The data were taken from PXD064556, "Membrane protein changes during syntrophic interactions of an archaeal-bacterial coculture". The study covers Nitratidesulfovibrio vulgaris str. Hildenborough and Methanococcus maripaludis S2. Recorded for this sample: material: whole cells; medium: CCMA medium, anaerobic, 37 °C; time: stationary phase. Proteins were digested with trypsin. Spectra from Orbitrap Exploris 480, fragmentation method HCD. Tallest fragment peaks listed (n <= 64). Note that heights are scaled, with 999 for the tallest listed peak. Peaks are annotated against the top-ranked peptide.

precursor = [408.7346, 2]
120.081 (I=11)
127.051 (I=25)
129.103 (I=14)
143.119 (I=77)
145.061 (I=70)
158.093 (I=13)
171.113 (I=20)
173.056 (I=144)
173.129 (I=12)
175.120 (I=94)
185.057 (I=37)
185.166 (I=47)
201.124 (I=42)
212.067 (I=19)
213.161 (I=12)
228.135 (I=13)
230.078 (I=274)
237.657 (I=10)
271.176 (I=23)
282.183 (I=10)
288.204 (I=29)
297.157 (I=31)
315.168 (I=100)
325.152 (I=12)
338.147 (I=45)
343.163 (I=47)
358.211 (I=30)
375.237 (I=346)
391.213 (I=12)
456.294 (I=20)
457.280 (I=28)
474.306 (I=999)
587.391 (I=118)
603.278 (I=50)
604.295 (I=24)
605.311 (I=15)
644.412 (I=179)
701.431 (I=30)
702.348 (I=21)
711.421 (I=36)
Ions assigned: 175.120 is y1+ +R, 288.204 is y2+ +I, 375.237 is y3+ +S, 474.306 is y4+ +V, 237.657 is y4++, 587.391 is y5+ +I, 644.412 is y6+ +G, 701.431 is y7+ +G, 173.056 is b2+ +DG, 230.078 is b3+ +G, 343.163 is b4+ +I, 158.093 is y1-NH3+, 271.176 is y2-NH3+, 358.211 is y3-NH3+, 456.294 is y4-H2O+, 457.280 is y4-NH3+, 212.067 is b3-H2O+, 325.152 is b4-H2O+, 145.061 is a2+, 315.168 is a4+, 143.119 is int. GI-CO, 171.113 is int. GI, 173.129 is int. SI-CO, 185.166 is int. IV-CO, 201.124 is int. SI, 213.161 is int. IV, 228.135 is int. GGI
Candidates:
1. DGGIVSIR 99%
Modified residues: none
Theoretical neutral mass: 815.4501 Da
Precursor error: +5.5 ppm
Bonds covered: 7 of 7
Protein match: Carboxyl-terminal protease (DVU_2336, Q729L4)
Taxon: Nitratidesulfovibrio vulgaris
Order not shown by the fragments: none